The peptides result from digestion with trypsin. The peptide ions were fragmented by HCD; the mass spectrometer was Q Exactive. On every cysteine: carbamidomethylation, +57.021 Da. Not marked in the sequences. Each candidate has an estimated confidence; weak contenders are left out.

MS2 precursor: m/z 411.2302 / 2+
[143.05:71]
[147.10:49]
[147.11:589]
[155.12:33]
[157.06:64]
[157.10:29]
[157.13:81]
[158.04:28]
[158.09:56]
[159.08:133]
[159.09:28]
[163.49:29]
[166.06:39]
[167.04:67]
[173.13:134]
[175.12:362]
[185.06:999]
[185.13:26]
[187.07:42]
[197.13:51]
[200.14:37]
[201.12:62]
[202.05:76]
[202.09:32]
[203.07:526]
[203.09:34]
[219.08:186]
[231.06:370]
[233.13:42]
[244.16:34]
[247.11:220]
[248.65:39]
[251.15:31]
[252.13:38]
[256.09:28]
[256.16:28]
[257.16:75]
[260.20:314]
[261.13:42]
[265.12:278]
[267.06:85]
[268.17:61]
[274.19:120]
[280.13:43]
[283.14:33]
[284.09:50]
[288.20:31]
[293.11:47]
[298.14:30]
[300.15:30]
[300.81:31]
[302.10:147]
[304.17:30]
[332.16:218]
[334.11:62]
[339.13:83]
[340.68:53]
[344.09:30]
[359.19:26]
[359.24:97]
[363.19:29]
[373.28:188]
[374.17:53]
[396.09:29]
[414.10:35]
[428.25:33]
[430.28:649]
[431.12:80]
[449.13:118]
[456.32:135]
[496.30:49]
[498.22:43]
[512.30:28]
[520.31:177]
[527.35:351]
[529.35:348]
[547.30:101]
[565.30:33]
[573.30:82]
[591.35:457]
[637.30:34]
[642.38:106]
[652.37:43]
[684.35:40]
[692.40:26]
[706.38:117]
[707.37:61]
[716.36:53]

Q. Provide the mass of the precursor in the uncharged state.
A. A neutral mass of 820.446 Da follows from (m/z − 1.00728) × 2.

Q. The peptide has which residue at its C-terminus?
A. Arginine (R).

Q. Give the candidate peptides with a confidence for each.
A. EYVGVVR
Estimated probability: 95%

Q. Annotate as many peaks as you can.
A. 158.09 is y1-NH3 | 175.12 is y1 | 257.16 is y2-NH3 | 265.12 is a2 | 274.19 is y2 | 293.11 is b2 | 374.17 is b3-H2O | 430.28 is y4 | 529.35 is y5
Likely interfering peptide: DDAM[Oxidation]LLK [z=2] - 147.11 is y1 | 231.06 is b2 | 260.20 is y2 | 302.10 is b3 | 373.28 is y3 | 449.13 is b4 | 520.31 is y4 | 591.35 is y5 | 706.38 is y6